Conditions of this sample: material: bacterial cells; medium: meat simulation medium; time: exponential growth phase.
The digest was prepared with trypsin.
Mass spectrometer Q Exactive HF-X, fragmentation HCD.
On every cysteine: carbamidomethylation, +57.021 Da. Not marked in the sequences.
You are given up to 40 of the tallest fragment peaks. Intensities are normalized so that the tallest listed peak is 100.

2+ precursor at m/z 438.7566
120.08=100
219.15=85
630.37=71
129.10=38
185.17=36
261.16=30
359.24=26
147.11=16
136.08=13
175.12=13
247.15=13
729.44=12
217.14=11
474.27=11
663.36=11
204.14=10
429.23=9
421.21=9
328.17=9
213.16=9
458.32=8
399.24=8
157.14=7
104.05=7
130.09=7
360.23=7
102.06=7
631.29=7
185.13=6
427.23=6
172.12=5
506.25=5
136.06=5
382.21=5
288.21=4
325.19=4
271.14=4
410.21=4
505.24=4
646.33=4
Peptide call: FVGVNGVGK
Confidence: very high, 98%
Modified residues: none
Molecular formula: C40H65N11O11
Error: +13.8 ppm
Cleavages seen: 6 of 8
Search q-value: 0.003
Cleavage: one end was not made by the enzyme
Residues the ladder does not order: G3-V4, G6-V7
Peaks accounted for:
- F immonium, 120.08
- a2, 219.15
- y7, 630.37
- y1-H2O, 129.10
- y1, 147.11
- b2, 247.15
- y8, 729.44
- y5, 474.27
- y2, 204.14
- GVNG internal, 328.17
- y1-NH3, 130.09
- y4, 360.23
- GVN internal, 271.14